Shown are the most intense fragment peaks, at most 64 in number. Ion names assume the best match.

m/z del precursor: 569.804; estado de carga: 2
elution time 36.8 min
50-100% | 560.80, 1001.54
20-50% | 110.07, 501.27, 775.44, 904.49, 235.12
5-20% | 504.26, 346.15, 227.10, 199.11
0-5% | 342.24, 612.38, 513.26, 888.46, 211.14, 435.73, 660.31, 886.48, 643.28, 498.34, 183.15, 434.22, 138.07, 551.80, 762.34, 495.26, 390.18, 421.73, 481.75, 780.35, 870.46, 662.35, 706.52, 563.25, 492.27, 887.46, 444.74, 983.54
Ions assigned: 342.24 y3 +PLL | 498.34 y4 +R | 612.38 y5 +N | 775.44 y6 +Y | 904.49 y7 +E | 1001.54 y8 +P | 501.27 y8 2+ | 235.12 b2 +HP | 504.26 b8 2+ | 886.48 y7-H2O | 887.46 y7-NH3 | 983.54 y8-H2O | 492.27 y8-H2O 2+ | 346.15 b3-H2O | 780.35 b6-NH3 | 390.18 b6-H2O 2+ | 495.26 b8-H2O 2+ | 560.80 prec-H2O 2+ | 183.15 int PL-CO | 199.11 int PE-CO | 211.14 int PL | 227.10 int PE | 434.22 int YNR | 660.31 int PEYNR | 110.07 imm H
Suggested sequence: HPEYNRPLL (confidence 0.99)
PTMs: none
Calculated monoisotopic mass: 1137.5931 Da
Intensity explained: 94%
Cleavages seen: 7 of 8
Protein match: Kallikrein-4 (KLK4, Q9Y5K2)
Protein's organism: Homo sapiens
Measured neutral mass: 1137.593 Da
Residues the ladder does not order: P7-L8

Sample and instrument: Sample source (organism): Homo sapiens. MS/MS fragmentation: HCD.